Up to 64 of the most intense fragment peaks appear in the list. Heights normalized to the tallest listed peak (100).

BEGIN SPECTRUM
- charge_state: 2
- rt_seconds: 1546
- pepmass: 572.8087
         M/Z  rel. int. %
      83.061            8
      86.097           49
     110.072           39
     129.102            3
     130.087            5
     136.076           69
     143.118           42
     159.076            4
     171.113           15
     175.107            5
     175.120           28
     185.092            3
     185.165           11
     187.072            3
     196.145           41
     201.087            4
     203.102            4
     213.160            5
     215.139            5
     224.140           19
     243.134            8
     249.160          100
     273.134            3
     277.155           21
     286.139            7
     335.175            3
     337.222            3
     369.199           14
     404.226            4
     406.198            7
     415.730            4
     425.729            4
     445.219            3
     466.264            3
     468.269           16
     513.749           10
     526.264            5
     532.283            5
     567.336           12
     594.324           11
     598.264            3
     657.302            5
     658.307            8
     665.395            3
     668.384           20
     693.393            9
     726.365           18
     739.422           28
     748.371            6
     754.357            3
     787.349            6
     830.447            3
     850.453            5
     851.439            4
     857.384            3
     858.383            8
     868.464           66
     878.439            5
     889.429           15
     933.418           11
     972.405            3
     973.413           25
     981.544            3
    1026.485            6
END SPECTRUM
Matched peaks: L/I immonium at 86.097, H immonium at 110.072, Y immonium at 136.076, y1 at 175.120, int. EA at 201.087, int. IE-CO at 215.139, int. IE at 243.134, a2 at 249.160, b2 at 277.155, y3 at 369.199, b3 at 406.198, y8-H2O²⁺ at 425.729, y4 at 468.269, y5 at 567.336, y6 at 668.384, y7 at 739.422, y8-H2O at 850.453, y8-NH3 at 851.439, y8 at 868.464, y9 at 981.544
Call: YIEATVVGHR - confident, 99%
Molecular formula: C51H81N15O15
Theoretical neutral mass: 1143.6037 Da
Matched intensity: 58%
Source protein: Exodeoxyribonuclease III (Pden_0929, A1B0J6)
Organism: Paracoccus denitrificans
Observed mass: 1143.603 Da
Residues the ladder does not order: G8-H9
Probable second peptide in the scan: AVDAEMTYSR, charge 2, m/z 571.76; its peaks: b2 at 171.113, b3 at 286.139, y4 at 526.264, y5 at 657.302, y7 at 857.384, y8 at 972.405

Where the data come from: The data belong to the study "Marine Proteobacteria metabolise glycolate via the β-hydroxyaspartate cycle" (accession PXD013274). Taxon: Paracoccus denitrificans PD1222. Sample details: strain: PD1222; material: cells; time: mid-exponential phase; extract: SDS lysate, tryptic peptides (SP3). Digest: trypsin. MS/MS acquired on Q Exactive.